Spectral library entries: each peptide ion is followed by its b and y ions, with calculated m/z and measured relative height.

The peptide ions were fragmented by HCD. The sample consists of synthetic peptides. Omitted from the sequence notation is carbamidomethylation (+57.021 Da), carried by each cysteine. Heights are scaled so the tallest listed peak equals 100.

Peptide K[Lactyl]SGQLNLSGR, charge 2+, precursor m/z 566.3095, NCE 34
175.119;34% "y1"
232.140;8% "y2"
288.155;21% "b2"
319.172;25% "y3"
345.177;11% "b3"
432.257;16% "y4"
473.235;10% "b4"
546.299;36% "y5"
586.320;3% "b5"
659.383;42% "y6"
700.362;1% "b6"
787.442;14% "y7"
844.464;100% "y8"
931.496;93% "y9"

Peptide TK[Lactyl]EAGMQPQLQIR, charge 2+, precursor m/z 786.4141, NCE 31
175.119;20% "y1"
288.203;9% "y2"
302.171;70% "b2"
377.732;1% "y6++"
416.262;12% "y3"
431.214;52% "b3"
502.251;8% "b4"
529.346;9% "y4"
559.272;3% "b5"
571.311;1% "y10++"
635.832;1% "y11++"
657.404;4% "y5"
690.313;6% "b6"
735.890;1% "y12++"
754.457;100% "y6"
818.371;2% "b7"
882.516;29% "y7"
1013.556;13% "y8"
1043.483;1% "b9"
1070.578;48% "y9"
1141.615;49% "y10"
1156.567;1% "b10"
1270.657;63% "y11"
1470.773;1% "y12"

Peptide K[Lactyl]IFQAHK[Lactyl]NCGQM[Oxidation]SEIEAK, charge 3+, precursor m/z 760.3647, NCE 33
147.113;43% "y1"
218.150;93% "y2"
314.207;99% "b2"
347.193;43% "y3"
460.277;44% "y4"
461.276;29% "b3"
499.277;5% "b7++"
556.298;8% "b8++"
589.319;17% "y5"
589.334;17% "b4"
660.372;7% "b5"
664.824;5% "b10++"
676.351;37% "y6"
797.430;20% "b6"
823.387;31% "y7"
951.445;100% "y8"
997.547;14% "b7"
1008.467;38% "y9"
1111.589;12% "b8"
1328.642;7% "b10"

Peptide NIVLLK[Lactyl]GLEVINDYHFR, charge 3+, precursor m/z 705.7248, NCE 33
175.119;14% "y1"
228.134;96% "b2"
322.187;19% "y2"
327.203;58% "b3"
369.172;2% "y5++"
426.193;2% "y6++"
440.287;16% "b4"
459.246;19% "y3"
482.735;6% "y7++"
532.270;5% "y8++"
553.371;4% "b5"
596.791;4% "y9++"
622.310;40% "y4"
653.333;2% "y10++"
681.844;12% "y11++"
737.337;22% "y5"
753.487;2% "b6"
781.902;25% "y12++"
838.444;8% "y13++"
851.379;74% "y6"
894.986;6% "y14++"
944.520;3% "y15++"
964.464;78% "y7"
1063.532;57% "y8"
1192.575;63% "y9"
1305.659;21% "y10"
1362.680;100% "y11"
1562.796;21% "y12"
1675.880;4% "y13"

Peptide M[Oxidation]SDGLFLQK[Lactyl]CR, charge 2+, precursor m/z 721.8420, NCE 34
175.119;87% "y1"
235.075;96% "b2"
350.102;43% "b3"
407.123;100% "b4"
518.784;8% "y7++"
520.207;32% "b5"
667.276;11% "b6"
780.360;13% "b7"
1036.561;42% "y7"
1093.582;69% "y8"

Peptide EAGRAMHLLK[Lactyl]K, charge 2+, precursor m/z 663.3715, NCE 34
147.113;19% "y1"
201.087;1% "b2"
258.108;2% "b3"
347.229;2% "y2"
414.210;52% "b4"
460.313;1% "y3"
485.247;7% "b5"
753.346;3% "b7"
841.496;20% "y6"
866.430;5% "b8"
912.534;100% "y7"
979.514;3% "b9"

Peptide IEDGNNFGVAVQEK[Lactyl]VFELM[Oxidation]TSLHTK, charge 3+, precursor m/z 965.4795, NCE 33
147.113;9% "y1"
243.134;75% "b2"
248.160;25% "y2"
358.161;15% "b3"
385.219;61% "y3"
473.755;5% "y8++"
498.303;21% "y4"
529.225;12% "b5"
585.336;28% "y5"
611.810;5% "y10++"
643.268;16% "b6"
686.383;41% "y6"
761.403;7% "y12++"
790.337;13% "b7"
833.419;45% "y7"
889.953;8% "y14++"
939.487;7% "y15++"
946.503;46% "y8"
975.006;10% "y16++"
1017.464;12% "b10"
1053.051;11% "y18++"
1075.545;47% "y9"
1116.532;8% "b11"
1126.585;7% "y19++"
1222.614;100% "y10"
1321.682;48% "y11"
1373.633;10% "b13"
1374.663;9% "b24++"
1521.798;23% "y12"
1650.841;17% "y13"
1778.899;14% "y14"
1949.005;6% "y16"

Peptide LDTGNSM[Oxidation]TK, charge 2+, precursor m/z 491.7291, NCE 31
147.113;32% "y1"
229.118;37% "b2"
248.160;7% "y2"
330.166;14% "b3"
377.674;14% "y7++"
395.196;5% "y3"
482.228;12% "y4"
596.271;12% "y5"
653.292;24% "y6"
735.298;100% "b7"
754.340;46% "y7"
836.345;61% "b8"
869.367;53% "y8"

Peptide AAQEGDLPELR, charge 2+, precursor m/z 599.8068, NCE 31
143.081;55% "b2"
175.119;63% "y1"
271.140;31% "b3"
288.203;76% "y2"
314.195;10% "y5++"
400.183;10% "b4"
400.219;6% "y7++"
417.246;20% "y3"
457.204;3% "b5"
514.298;100% "y4"
528.770;10% "y9++"
572.231;11% "b6"
627.382;90% "y5"
742.409;21% "y6"
799.431;72% "y7"
928.473;83% "y8"
1056.532;8% "y9"

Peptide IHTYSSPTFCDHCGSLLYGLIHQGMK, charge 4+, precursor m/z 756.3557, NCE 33
147.113;24% "y1"
251.150;100% "b2"
300.650;13% "y5++"
335.175;14% "y3"
352.198;25% "b3"
357.192;8% "y6++"
442.245;7% "y8++"
463.233;23% "y4"
515.261;7% "b4"
523.776;15% "y9++"
600.292;46% "y5"
602.293;9% "b5"
713.376;37% "y6"
826.460;10% "y7"
875.851;22% "b15++"
883.482;72% "y8"
932.393;16% "b16++"
970.444;8% "y25+++"
988.935;11% "b17++"
1046.545;56% "y9"
1098.978;7% "b19++"
1159.629;9% "y10"
1167.545;19% "y20++"
1254.577;19% "y22++"